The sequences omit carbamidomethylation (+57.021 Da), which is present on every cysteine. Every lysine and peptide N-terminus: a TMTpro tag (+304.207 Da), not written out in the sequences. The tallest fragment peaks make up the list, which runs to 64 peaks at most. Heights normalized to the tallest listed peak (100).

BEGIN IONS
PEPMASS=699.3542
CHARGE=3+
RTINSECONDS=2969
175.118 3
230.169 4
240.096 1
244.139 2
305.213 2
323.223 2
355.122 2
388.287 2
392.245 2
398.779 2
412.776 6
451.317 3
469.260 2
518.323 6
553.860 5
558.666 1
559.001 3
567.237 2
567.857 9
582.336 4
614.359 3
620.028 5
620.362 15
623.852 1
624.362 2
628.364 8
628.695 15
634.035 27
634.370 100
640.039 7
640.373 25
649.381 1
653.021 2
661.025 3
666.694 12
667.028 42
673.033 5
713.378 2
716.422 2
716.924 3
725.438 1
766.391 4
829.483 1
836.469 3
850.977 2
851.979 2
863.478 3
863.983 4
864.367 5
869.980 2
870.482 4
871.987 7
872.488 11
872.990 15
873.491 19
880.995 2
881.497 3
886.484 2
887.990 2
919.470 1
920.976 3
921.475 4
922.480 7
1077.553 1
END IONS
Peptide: SKPNVPAES[Phospho]RS[Phospho]R
Assignment confidence: 85%
Precursor error: -3.1 ppm
Explained intensity: 12%
Bonds covered: 6 of 11
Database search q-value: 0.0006
Neutral mass: 2095.041 Da
Order not shown by the fragments: P3-N4, P6-E8, S9-S11
Fragment annotation: 175.118 y1, 244.139 y2-H3PO4, 305.213 cleaved tag, 392.245 b1, 412.776 b2²⁺, 518.323 b4²⁺, 567.237 y4-H3PO4, 567.857 b5²⁺, 666.694 parent-H3PO4³⁺, 716.422 b8²⁺, 716.924 b8²⁺ isotope, 864.367 y7-H3PO4

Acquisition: Digestion: trypsin. The fragmentation method was HCD.